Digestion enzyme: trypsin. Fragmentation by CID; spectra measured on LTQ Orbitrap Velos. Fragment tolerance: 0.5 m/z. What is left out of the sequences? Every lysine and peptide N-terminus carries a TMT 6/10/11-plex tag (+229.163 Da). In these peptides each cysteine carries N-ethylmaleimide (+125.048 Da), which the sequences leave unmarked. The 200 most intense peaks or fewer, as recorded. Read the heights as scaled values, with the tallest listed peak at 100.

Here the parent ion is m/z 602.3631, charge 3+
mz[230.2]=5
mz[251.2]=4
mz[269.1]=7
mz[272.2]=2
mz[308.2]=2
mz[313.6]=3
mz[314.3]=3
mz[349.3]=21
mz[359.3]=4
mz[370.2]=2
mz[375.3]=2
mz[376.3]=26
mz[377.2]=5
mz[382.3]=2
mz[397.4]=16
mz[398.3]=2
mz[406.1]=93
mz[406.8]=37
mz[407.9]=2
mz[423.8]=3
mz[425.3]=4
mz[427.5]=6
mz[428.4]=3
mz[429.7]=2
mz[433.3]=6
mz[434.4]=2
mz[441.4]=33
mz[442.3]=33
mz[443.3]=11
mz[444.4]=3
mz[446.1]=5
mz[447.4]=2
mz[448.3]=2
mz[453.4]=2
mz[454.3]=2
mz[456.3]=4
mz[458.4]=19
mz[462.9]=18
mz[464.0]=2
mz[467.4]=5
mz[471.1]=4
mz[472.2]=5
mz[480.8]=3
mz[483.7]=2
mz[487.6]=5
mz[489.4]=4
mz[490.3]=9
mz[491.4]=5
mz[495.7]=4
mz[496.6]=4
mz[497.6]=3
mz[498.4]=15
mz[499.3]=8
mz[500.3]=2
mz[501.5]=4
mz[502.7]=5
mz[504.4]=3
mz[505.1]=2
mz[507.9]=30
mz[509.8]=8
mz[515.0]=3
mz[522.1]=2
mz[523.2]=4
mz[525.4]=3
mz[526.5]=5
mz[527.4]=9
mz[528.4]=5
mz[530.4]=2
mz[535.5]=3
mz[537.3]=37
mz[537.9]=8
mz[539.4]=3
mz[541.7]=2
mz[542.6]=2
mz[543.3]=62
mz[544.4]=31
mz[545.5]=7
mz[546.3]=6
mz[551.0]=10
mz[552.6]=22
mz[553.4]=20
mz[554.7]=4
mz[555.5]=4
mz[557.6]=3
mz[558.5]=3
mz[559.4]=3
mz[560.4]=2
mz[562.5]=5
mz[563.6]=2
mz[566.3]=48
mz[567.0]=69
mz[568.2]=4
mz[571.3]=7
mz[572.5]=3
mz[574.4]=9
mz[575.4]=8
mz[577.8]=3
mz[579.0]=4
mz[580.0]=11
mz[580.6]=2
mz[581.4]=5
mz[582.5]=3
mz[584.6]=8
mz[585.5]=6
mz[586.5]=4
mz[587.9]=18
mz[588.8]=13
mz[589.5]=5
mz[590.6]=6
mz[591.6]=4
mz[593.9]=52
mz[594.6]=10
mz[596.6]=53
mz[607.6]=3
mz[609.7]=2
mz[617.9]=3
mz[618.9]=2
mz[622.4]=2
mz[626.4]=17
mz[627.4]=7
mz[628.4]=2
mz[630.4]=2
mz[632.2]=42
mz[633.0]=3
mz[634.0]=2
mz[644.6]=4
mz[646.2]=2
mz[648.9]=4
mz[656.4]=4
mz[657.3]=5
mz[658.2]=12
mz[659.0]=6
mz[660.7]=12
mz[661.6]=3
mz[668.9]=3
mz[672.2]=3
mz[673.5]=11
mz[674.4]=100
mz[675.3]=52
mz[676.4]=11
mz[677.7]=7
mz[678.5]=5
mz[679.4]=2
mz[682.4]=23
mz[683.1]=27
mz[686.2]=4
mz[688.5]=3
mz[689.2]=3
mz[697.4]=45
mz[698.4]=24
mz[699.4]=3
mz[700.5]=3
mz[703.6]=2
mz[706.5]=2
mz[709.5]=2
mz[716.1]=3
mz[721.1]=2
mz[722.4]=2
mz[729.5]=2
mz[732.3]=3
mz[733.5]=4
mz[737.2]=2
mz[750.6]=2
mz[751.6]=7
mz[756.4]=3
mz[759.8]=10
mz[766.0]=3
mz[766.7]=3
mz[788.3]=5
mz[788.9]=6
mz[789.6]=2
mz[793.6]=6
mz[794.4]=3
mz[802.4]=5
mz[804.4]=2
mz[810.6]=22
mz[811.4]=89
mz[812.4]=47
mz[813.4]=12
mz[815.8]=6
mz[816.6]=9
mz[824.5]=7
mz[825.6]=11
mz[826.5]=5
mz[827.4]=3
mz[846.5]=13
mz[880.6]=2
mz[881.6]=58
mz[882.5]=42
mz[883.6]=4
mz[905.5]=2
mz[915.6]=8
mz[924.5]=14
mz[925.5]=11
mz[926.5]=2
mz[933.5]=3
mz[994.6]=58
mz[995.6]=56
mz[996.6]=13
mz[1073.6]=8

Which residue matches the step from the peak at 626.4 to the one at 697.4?
The difference is 71.0, which corresponds to alanine (A), residue mass 71.0.

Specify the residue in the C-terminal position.
Arginine [R].

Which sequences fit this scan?
1. PSLVALALHMTPGLR	firm, 99%

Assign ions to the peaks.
{"406.1": "y(7)^2", "441.4": "b(7)^2", "442.3": "y(4)", "443.3": "y(4) isotope", "462.9": "y(8)^2", "498.4": "y(9)^2", "527.4": "b(3)", "543.3": "y(5)", "566.3": "b(9)^2", "596.6": "parent-H2O^3", "626.4": "b(4)", "627.4": "b(4) isotope", "632.2": "b(10)^2", "673.5": "b(11)-H2O^2", "674.4": "y(6)", "675.3": "y(6) isotope", "682.4": "b(11)^2", "697.4": "b(5)", "698.4": "b(5) isotope", "810.6": "b(6)", "811.4": "y(7)", "812.4": "y(7) isotope", "881.6": "b(7)", "882.5": "b(7) isotope", "924.5": "y(8)", "994.6": "b(8)"}

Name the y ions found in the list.
y4, y5, y6, y7, y8 and y9.

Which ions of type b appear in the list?
b3, b4, b5, b6, b7, b8, b9, b10 and b11.